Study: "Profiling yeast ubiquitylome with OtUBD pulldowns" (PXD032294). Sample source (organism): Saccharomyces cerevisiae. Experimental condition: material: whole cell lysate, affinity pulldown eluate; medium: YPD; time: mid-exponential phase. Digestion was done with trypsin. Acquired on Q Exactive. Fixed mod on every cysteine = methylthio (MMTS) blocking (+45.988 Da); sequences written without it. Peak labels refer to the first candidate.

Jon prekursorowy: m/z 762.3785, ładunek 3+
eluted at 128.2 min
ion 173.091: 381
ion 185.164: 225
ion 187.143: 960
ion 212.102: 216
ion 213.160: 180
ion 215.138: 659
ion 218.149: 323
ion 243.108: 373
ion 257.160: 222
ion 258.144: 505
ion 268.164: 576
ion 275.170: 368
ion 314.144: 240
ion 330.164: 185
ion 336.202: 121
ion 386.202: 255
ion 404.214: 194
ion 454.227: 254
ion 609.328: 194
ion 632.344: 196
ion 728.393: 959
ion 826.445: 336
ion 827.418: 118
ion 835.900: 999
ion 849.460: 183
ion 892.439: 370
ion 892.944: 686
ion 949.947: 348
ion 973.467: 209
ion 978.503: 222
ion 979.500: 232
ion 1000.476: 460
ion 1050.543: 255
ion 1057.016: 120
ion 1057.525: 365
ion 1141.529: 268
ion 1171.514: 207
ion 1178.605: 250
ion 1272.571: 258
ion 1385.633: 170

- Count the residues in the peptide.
  The peptide has 19 residues.

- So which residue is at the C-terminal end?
  Residue: lysine (K).

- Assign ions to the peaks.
  275.170 y2 +QK | 404.214 y3 +E | 728.393 y6 +PNL | 973.467 y8 +NM | 835.900 y13^2 | 892.439 y14^2 +L | 949.947 y15^2 +D | 1000.476 y16^2 +T | 1057.016 y17^2 +L | 173.091 b2 +AT | 257.160 y2-H2O | 258.144 y2-NH3 | 386.202 y3-H2O | 268.164 b3-H2O | 187.143 internal TL-CO | 212.102 internal PN | 215.138 internal TL | 330.164 internal LTD | 454.227 internal PNLE | 892.944 y14^2 13C

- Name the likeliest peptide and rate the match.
  ATLTDLPERWENMPNLEQK
Confidence: 99%

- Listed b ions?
  b2.

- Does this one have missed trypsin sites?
  1 (after R9).

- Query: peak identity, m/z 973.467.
  m/z 973.467 = y8; the last 8 residues (NMPNLEQK), charge 1+.